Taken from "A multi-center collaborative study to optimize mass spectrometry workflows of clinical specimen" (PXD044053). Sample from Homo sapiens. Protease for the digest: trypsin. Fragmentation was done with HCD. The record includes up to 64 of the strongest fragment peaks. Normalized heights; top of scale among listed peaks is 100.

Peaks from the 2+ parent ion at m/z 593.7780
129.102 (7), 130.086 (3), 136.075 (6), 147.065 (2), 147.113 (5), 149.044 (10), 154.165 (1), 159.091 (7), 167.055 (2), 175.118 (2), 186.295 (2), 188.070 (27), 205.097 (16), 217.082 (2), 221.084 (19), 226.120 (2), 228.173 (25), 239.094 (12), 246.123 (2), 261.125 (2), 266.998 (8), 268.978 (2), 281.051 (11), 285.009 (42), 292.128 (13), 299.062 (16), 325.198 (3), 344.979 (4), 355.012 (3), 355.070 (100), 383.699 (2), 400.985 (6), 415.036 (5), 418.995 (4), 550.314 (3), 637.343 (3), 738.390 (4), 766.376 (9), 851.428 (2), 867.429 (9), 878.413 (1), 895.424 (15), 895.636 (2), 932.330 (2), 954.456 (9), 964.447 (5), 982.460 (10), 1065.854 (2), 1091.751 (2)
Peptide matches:
1) APRPQSEESW 99%
Monoisotopic mass: 1185.5415 Da
Explained intensity: 22%
Bond coverage: 6 of 9
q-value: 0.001
Protein match: Secretogranin-1 (CHGB, P05060)
Position in protein: 372-381
Interpreted peaks: 159.09: Imm-W | 205.10: y1+ | 292.13: y2+ | 325.20: b3+ | 383.70: b7++ | 550.31: b5+ | 637.34: b6+ | 738.39: a7+ | 766.38: b7+ | 867.43: a8+ | 878.41: b8-NH3+ | 895.42: b8+ | 964.45: b9-H2O+ | 982.46: b9+